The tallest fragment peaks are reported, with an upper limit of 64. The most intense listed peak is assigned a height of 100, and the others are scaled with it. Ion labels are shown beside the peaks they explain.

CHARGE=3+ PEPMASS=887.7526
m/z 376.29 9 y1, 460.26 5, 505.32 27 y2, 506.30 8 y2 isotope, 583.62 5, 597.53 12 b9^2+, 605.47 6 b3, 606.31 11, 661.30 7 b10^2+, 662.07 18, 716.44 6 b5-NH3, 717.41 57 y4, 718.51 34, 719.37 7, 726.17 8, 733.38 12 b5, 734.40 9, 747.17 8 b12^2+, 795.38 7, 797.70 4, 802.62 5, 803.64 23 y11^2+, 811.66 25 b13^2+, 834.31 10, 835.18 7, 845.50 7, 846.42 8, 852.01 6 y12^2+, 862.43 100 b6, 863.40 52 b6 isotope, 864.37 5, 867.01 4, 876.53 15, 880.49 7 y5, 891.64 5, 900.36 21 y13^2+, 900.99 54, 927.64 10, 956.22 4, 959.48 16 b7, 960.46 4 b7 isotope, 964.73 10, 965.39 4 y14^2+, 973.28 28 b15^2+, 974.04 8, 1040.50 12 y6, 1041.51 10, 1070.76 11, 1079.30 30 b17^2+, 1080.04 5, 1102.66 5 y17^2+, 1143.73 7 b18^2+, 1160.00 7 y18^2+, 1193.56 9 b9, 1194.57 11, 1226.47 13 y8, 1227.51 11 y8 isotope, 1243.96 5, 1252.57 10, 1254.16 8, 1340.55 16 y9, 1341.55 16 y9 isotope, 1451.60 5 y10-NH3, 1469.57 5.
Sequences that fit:
#1 [TMT6plex]-NNFGAEPPHQNGEC[Carbamidomethyl]YPN[Deamidated]EK[TMT6plex] 98%
PTMs: a TMT 6/10/11-plex tag on the N-terminus, carbamidomethylation on C14, deamidation on N17 and a TMT 6/10/11-plex tag on K19; Monoisotopic mass: 2660.2331 Da; Intensity explained: 64%; Cleavages seen: 16 of 18; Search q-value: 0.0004; From protein: Heat shock protein 105 kDa (HSPH1, Q92598); Neutral mass: 2660.236 Da

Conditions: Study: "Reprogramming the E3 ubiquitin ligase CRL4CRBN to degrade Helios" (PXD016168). The sample was obtained from Homo sapiens. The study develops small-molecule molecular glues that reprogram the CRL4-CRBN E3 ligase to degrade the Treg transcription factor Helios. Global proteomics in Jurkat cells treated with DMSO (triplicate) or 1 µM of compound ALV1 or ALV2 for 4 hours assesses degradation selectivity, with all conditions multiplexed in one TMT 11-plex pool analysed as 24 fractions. Experimental condition: run type: fraction series; strain: Jurkat; material: cells; health: T-cell acute lymphoblastic leukemia cell line; time: 4 hours; tmt channels: vehicle (DMSO) x3, ALV1 1 µM, ALV2 1 µM; fraction: 6. Digest: trypsin. Which instrument and fragmentation? Orbitrap Fusion Lumos and CID. Fragment m/z values are accurate only to about 0.5.